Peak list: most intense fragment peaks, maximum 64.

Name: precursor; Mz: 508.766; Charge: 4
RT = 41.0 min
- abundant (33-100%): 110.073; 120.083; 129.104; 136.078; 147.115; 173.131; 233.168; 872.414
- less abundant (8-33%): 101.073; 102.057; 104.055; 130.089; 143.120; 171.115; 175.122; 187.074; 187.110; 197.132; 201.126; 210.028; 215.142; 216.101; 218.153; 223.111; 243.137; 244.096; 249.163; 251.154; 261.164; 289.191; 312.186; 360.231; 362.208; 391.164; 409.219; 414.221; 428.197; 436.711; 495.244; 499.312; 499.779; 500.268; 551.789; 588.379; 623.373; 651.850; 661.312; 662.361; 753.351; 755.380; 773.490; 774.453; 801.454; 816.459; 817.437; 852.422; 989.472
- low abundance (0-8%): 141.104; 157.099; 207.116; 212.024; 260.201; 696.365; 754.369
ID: YIHTSQSILHVDDYAAAK (prob. 99%)
Mods: none
Elemental formula: C91H138N24O29
Calculated monoisotopic mass: 2031.0062 Da
Explained intensity: 36%
Bond coverage: 11 of 17
Peak annotations: y1 147.115, y2 218.153, y3 289.191, y4 360.231, y7 753.351, y8 852.422, y9^2 495.244, y10^2 551.789, y12^2 651.850, b3 414.221, b13^2 755.380, y1-H2O 129.104, y1-NH3 130.089, y2-NH3 201.126, a2 249.163, Imm-Q 101.073, Imm-H 110.073, Imm-Y 136.078

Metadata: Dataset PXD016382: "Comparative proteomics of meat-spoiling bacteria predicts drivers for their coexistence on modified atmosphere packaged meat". Sample details: material: bacterial cells; medium: meat simulation medium; time: exponential growth phase. Proteins were cut into peptides with trypsin. Tandem mass spectra were obtained on Q Exactive HF-X by means of HCD fragmentation.